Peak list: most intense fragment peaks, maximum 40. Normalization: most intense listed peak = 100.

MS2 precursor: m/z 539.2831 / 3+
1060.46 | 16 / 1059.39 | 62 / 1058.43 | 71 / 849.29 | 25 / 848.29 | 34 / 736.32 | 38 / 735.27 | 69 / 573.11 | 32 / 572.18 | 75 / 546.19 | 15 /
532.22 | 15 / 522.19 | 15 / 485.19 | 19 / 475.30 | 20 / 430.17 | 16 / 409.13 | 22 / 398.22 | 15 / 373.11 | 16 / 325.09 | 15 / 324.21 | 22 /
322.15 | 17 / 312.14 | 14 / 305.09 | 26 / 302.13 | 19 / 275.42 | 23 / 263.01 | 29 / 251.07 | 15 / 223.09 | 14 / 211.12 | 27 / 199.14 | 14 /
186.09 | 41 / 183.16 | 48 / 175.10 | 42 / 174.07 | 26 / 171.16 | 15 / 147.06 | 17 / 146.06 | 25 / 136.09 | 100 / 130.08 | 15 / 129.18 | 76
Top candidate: (+42.01)-MQAGKPILYSYFR
Estimated confidence: near certain
Not ruled out: none found
Modified residues: acetylation on the N-terminus
Monoisotopic mass: 1614.8228 Da
Precursor mass error: +2.9 ppm
From protein: Maleylacetoacetate isomerase (Gstz1, Q9WVL0)
Position in protein: 1-13
Observed mass: 1614.827 Da
Interpreted peaks:
Imm-Y: 136.09
a1: 146.06
b1: 174.07
y1: 175.10
b2: 302.13
y2-NH3: 305.09
y2: 322.15
b3: 373.11
b4: 430.17
y3: 485.19
y4: 572.18
y4 M+1: 573.11
y5: 735.27
y5 M+1: 736.32
y6: 848.29
y8: 1058.43

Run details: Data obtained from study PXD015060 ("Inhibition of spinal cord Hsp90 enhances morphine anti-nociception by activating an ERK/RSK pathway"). The biological material was derived from Mus musculus. Conditions of this sample: material: spinal cord lysate; extract: SDS-PAGE gel slice, in-gel trypsin digest. Instrument of acquisition: Orbitrap Fusion Lumos. Fragment m/z values are accurate only to about 0.5.